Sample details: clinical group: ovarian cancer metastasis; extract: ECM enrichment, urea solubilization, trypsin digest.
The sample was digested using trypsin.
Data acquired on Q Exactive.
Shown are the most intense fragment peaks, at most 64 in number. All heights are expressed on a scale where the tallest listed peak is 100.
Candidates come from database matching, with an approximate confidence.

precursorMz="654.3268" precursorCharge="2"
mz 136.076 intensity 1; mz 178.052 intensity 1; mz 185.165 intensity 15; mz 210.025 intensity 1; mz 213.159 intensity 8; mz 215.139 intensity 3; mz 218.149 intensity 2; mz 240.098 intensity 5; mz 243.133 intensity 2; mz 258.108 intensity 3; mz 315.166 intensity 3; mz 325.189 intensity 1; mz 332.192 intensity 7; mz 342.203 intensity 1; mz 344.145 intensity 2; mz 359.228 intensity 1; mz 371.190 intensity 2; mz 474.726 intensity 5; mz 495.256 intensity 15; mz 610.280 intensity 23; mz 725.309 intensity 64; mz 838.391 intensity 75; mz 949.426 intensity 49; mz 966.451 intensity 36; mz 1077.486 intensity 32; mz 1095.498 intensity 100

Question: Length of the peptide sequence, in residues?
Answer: Length: 11 residues.

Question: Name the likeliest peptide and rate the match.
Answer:
- VLEQLDDYNAK | almost certain

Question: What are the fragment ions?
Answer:
136.08  imm(Y)
185.17  a2
213.16  b2
215.14  internal-LE-CO
218.15  y2
240.10  internal-EQ-H2O
243.13  internal-LE
258.11  internal-EQ
315.17  y3-NH3
332.19  y3
342.20  b3
344.15  internal-LDD
371.19  internal-LEQ
474.73  y8-H2O++
495.26  y4
610.28  y5
725.31  y6
838.39  y7
949.43  y8-NH3
966.45  y8
1077.49  y9-H2O
1095.50  y9

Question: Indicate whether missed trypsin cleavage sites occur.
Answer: No site was missed.